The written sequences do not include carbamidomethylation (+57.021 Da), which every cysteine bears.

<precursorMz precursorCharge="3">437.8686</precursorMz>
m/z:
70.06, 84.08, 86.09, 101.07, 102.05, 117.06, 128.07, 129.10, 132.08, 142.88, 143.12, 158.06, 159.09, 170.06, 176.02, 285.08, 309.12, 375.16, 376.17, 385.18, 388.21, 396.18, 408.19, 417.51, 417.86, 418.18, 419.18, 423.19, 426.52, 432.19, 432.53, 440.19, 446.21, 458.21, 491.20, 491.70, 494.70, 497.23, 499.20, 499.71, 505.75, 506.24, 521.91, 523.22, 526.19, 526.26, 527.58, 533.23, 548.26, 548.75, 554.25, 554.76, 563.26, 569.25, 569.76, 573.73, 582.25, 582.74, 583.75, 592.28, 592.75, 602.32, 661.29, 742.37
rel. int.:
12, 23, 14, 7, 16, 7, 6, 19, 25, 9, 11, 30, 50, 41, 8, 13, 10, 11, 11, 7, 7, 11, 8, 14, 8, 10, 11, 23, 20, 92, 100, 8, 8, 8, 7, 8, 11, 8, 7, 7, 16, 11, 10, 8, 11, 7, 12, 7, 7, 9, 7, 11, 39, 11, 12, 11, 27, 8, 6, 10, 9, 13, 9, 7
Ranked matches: no confident match
Observed mass: 1310.584 Da

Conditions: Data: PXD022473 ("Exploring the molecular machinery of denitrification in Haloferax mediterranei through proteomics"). The biological material was derived from Haloferax mediterranei ATCC 33500. Proteolysis: trypsin. Fragmentation type: CID.